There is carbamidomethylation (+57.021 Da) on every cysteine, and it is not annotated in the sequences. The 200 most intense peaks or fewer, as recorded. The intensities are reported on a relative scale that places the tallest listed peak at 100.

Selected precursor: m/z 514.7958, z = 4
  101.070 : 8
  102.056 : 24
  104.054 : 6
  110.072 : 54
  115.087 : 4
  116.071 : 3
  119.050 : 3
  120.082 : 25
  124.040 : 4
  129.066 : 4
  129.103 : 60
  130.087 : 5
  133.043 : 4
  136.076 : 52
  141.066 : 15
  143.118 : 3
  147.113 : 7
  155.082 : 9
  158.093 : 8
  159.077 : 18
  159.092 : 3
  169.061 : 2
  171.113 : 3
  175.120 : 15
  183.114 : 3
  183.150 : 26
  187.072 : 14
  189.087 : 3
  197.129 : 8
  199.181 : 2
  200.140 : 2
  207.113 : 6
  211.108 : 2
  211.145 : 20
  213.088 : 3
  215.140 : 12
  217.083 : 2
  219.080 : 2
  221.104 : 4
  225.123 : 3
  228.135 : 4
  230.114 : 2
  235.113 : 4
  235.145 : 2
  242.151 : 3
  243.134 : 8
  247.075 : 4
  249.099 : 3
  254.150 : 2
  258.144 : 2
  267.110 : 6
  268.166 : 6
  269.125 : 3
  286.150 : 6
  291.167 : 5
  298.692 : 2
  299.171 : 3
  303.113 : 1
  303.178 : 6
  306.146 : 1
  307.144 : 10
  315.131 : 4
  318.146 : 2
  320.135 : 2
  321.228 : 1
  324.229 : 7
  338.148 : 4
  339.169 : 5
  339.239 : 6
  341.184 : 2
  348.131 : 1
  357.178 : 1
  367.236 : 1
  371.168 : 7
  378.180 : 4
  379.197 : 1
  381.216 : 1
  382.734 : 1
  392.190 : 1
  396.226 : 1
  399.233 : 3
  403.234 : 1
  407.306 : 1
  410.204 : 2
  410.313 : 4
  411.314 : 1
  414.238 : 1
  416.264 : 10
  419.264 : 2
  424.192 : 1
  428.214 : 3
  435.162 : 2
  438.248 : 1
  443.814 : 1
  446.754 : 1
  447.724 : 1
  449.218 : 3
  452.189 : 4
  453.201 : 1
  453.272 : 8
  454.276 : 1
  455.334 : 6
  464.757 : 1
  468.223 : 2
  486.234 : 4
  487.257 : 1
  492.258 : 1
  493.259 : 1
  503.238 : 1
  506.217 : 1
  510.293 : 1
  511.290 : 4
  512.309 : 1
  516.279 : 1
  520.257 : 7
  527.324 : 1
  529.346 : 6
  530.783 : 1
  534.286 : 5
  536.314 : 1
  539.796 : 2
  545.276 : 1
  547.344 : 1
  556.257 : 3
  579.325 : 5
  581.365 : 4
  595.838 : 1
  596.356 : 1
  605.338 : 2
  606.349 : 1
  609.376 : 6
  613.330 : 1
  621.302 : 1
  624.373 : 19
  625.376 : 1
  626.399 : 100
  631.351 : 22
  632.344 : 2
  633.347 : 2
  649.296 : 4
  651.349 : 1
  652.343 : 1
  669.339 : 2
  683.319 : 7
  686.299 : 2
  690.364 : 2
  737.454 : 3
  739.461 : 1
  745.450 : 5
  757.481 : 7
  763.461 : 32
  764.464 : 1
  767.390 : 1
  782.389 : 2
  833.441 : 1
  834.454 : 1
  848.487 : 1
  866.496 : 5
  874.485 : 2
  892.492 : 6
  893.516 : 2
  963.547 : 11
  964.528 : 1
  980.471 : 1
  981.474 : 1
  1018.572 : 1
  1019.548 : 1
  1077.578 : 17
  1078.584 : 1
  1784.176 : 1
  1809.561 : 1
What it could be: {"GEVKPILEINAEHPILQR": "99%"}
PTMs: none | Formula: C92H154N26O27 | Share of listed intensity explained: 45% | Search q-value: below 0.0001 | Source protein: Chaperone protein HtpG (htpG, A0AA87NRT2) | Protein positions: 575-592 | Precursor neutral mass: 2055.154 Da
Explained peaks: 101.070 (Imm-Q) | 102.056 (Imm-E) | 110.072 (Imm-H) | 158.093 (y1-NH3) | 159.077 (a2) | 169.061 (b2-H2O) | 175.120 (y1) | 187.072 (b2) | 258.144 (a3) | 286.150 (y2-NH3) | 299.171 (internal INA) | 303.178 (y2) | 315.131 (internal NAE) | 320.135 (internal AEH-H2O) | 324.229 (internal PIL) | 338.148 (internal AEH) | 339.169 (internal EIN-H2O) | 339.239 (internal KPI) | 357.178 (internal EIN) | 396.226 (b4-H2O) | 399.233 (y3-NH3) | 414.238 (b4) | 416.264 (y3) | 428.214 (internal EINA) | 438.248 (y7-NH3^2) | 446.754 (y7^2) | 452.189 (internal NAEH) | 453.272 (internal PILE) | 454.276 (internal PILE iso1) | 510.293 (p-H2O^4) | 511.290 (b5) | 529.346 (y4) | 530.783 (y9-NH3^2) | 595.838 (y10^2) | 609.376 (y5-NH3) | 624.373 (b6) | 625.376 (b6 iso1) | 626.399 (y5) | 651.349 (y11-H2O^2) | 737.454 (b7) | 763.461 (y6) | 764.464 (y6 iso1) | 848.487 (b8-H2O) | 866.496 (b8) | 874.485 (y7-H2O) | 892.492 (y7) | 963.547 (y8) | 1077.578 (y9) | 1078.584 (y9 iso1)
Further peaks fit a co-eluting peptide: TQGAQYLVYAAACK (3+, m/z 515.26): 147.113 (y1) | 230.114 (b2) | 307.144 (y2) | 378.180 (y3) | 449.218 (y4) | 486.234 (b5) | 520.257 (y5) | 649.296 (b6) | 683.319 (y6) | 782.389 (y7)

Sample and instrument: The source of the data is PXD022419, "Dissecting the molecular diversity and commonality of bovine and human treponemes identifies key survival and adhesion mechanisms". The sample: material: cell pellet. enzyme=trypsin. Spectra were acquired on Q Exactive.